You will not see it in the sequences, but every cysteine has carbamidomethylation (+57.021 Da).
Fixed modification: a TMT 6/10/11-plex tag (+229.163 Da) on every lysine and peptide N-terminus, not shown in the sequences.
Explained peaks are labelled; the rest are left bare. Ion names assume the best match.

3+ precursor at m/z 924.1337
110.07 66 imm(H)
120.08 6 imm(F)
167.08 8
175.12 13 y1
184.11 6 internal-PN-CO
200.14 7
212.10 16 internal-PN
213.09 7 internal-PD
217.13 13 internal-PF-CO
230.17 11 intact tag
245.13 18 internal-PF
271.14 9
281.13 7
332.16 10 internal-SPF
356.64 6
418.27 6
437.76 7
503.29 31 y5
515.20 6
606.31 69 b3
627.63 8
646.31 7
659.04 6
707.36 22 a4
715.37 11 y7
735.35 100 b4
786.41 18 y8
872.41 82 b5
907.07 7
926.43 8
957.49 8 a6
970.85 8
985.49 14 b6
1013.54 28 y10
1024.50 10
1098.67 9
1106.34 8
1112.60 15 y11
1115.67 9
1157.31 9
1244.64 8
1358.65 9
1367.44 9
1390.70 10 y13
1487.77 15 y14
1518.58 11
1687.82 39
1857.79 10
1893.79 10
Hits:
1) FNDEHIPNSPFMVNIAPDSGLAR | 0.99
Formula: C120[13C]4H189N32[15N]O37S
Calculated mass: 2769.3747 Da
Error: +1.6 ppm
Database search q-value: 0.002
From protein: Filamin (MGAL_10B076693, A0A8B6H907)
Location: 525-547
Organism: Mytilus galloprovincialis

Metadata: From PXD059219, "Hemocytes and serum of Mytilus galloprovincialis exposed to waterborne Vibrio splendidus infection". The biological material was derived from Mytilus galloprovincialis. Protease: trypsin. Measurements were performed with LTQ Orbitrap Elite as the instrument.